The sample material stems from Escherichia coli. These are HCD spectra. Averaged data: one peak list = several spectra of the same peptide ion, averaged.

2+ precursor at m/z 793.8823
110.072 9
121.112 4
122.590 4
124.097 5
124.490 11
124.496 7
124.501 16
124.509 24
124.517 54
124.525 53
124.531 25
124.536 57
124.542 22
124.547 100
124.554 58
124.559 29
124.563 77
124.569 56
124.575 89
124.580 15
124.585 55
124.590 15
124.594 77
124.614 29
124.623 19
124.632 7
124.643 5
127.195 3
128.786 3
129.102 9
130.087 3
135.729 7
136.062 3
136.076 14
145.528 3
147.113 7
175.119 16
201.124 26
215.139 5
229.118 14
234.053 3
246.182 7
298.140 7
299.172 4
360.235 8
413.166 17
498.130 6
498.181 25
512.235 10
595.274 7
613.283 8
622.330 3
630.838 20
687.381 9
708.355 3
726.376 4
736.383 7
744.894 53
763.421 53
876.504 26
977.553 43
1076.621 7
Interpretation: DLS(+79.97)DVTLGQFAGKR
How sure: very strong
Monoisotopic mass: 1585.7501 Da | Share of listed intensity explained: 24% | From protein: Thiol peroxidase (tpx, P0A862) | Organism: Escherichia coli | Order taken from the database: D1-L2, S3-D4, G8-A11, G12-K13
Marked peaks: prec-98^2 (744.894), y7 (763.421), y9 (977.553), a2 (201.124), y8 (876.504), y12-98^2 (630.838), b4-98 (413.166), y1 (175.119), b2 (229.118), b5-98 (512.235), y13-98^2 (687.381), b6-98 (613.283), y3 (360.235), b3-98 (298.140), y10 (1076.621), int. LGQ (299.172)